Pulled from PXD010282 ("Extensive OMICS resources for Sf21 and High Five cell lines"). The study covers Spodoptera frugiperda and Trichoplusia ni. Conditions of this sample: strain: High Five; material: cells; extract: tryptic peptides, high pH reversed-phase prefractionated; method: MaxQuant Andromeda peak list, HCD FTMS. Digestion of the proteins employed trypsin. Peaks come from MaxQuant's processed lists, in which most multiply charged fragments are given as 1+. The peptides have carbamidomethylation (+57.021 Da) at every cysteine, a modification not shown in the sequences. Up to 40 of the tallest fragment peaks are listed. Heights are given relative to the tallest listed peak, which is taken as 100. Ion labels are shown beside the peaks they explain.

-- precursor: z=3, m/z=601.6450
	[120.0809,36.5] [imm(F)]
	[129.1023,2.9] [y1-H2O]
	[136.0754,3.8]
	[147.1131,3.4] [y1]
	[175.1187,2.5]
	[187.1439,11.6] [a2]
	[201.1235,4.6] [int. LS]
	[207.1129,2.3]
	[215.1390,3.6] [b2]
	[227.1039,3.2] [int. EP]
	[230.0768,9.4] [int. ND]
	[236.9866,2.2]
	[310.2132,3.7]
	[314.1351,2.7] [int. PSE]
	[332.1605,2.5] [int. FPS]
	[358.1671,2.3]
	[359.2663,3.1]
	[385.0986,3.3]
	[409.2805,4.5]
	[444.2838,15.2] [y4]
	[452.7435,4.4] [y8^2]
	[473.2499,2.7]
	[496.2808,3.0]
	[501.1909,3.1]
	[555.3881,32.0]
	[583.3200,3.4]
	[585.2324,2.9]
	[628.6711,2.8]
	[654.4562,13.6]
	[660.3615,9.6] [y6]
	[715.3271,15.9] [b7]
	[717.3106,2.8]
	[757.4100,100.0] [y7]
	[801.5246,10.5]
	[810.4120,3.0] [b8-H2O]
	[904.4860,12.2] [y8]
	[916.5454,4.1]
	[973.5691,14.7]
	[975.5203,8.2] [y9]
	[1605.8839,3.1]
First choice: TLAEANDLAFPSEPLSK
Estimated probability: 99%
Chemical formula: C80H127N19O28 | Calculated monoisotopic mass: 1801.9098 Da | Precursor mass error: +1.9 ppm | Matched intensity: 66% | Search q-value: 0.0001 | Protein match: Cyclin-Y-like protein 1 (LOC118273239, A0A2H1VYC9) | Position in protein: 271-287 | Organism: Spodoptera frugiperda | Neutral mass: 1801.913 Da | Order not fixed by the main ion series: T1-L2, A3-D7, S12-E13, P14-S16